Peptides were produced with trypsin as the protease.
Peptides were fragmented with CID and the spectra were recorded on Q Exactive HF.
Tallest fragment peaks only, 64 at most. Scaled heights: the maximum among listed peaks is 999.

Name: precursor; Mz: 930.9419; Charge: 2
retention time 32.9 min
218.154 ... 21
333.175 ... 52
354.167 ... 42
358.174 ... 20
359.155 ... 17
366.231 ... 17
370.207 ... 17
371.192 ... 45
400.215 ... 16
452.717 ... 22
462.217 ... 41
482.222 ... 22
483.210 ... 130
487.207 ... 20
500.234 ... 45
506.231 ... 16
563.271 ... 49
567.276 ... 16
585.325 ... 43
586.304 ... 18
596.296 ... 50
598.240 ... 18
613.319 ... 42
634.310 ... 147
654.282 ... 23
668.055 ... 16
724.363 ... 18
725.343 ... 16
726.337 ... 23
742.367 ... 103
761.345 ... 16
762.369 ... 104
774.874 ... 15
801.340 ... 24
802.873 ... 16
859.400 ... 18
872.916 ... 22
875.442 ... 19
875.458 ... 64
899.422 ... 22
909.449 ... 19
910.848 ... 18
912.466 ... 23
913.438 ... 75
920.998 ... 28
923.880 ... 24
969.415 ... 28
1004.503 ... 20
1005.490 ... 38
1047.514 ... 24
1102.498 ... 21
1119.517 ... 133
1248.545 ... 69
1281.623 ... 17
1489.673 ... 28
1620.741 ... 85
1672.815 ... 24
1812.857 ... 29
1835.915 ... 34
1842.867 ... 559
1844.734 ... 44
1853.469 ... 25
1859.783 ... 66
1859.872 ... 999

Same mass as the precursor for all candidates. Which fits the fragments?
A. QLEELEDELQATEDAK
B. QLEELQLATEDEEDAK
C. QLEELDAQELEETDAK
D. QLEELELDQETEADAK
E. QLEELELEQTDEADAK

Candidate A, QLEELEDELQATEDAK. Compare the matched b and y ions: 14 for A, 7 for B, 8 for C, 9 for D and 8 for E.

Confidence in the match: 0.99
Explained peaks: [(218.154, "y2"), (333.175, "y3"), (354.167, "b3-NH3"), (371.192, "b3"), (462.217, "y4"), (482.222, "b4-H2O"), (483.210, "b4-NH3"), (487.207, "internal-ELED"), (500.234, "b4"), (563.271, "y5"), (585.325, "a5"), (596.296, "b5-NH3"), (613.319, "b5"), (634.310, "y6"), (724.363, "b6-H2O"), (725.343, "b6-NH3"), (742.367, "b6"), (762.369, "y7"), (875.442, "y8"), (969.415, "b8-NH3"), (1004.503, "y9"), (1102.498, "y10-NH3"), (1119.517, "y10"), (1248.545, "y11")]